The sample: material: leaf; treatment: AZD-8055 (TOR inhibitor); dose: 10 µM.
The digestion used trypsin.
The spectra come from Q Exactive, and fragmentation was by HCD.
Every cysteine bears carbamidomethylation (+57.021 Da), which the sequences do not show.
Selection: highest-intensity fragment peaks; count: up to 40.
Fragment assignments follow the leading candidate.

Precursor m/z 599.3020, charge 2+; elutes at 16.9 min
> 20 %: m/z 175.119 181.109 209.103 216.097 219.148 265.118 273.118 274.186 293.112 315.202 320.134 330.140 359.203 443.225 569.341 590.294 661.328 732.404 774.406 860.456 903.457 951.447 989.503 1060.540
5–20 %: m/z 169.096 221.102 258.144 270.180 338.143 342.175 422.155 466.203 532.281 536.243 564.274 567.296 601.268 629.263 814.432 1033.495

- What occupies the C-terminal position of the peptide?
  R, that is, arginine.

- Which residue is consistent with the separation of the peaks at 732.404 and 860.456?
  Taking the difference yields 128.052, in agreement with glutamine (Q), residue mass 128.059.

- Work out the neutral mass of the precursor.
  M = (m/z − 1.00728) × 2 = 1196.589 Da.

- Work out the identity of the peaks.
  175.119 [y1], 359.203 [y3], 569.341 [y5], 732.404 [y6], 860.456 [y7], 989.503 [y8], 1060.540 [y9], 209.103 [b2], 338.143 [b3], 466.203 [b4], 629.263 [b5], 342.175 [y3-NH3], 320.134 [b3-H2O], 181.109 [a2], 601.268 [a5], 590.294 [precursor-H2O²⁺]

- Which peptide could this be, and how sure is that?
  HAEQYPIPSR, probability 0.99

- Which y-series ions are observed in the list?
  y1, y3, y5, y6, y7, y8 and y9.

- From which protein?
  Catalase isozyme 1 (CAT-1, P49319, Nicotiana tabacum), residues 402 to 411; the same sequence is also encoded elsewhere (other genes: 3).

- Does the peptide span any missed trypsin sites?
  None were missed.

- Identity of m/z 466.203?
  The annotation at m/z 466.203 is b4, which stands for the first 4 residues (HAEQ), charge 1+.